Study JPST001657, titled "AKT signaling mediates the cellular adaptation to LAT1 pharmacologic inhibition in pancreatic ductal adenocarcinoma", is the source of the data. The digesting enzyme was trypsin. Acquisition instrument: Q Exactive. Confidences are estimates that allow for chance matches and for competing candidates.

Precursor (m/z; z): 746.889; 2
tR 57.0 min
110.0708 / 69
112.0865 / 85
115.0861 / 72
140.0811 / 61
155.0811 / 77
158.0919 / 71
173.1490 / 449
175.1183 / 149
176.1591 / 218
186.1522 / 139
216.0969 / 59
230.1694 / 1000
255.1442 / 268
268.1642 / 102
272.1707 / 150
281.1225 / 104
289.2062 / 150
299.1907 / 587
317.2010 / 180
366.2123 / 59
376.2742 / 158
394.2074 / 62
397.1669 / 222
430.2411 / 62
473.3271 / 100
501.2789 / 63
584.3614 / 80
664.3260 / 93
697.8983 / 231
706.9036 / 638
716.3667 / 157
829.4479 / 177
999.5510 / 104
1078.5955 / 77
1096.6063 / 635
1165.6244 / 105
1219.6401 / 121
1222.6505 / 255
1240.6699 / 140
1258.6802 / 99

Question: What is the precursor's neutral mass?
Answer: 1491.763 Da, the result of (m/z minus 1.00728) times 2.

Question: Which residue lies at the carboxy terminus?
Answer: R = arginine.

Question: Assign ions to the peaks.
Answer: y1 +R 175.12; y2 +P 272.17; y4 +SA 430.24; y5 +A 501.28; y7 +SQ 716.37; y8 +I 829.45; y10 +GI 999.55; y11 +P 1096.61; b1 +[TMT6plex]-S[Phospho] 397.17; b4 +PGI 664.33; y1-NH3 158.09; y2-NH3 255.14; y11-H2O 1078.60; p-H3PO4(2+) 697.90; internal PGI 268.16; immonium R-NH3 112.09; cleaved tag 230.17

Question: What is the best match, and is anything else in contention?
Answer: [TMT6plex]-S[Phospho]PGIISQASAPR, probability 99%

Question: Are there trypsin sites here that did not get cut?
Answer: Missed sites: 0.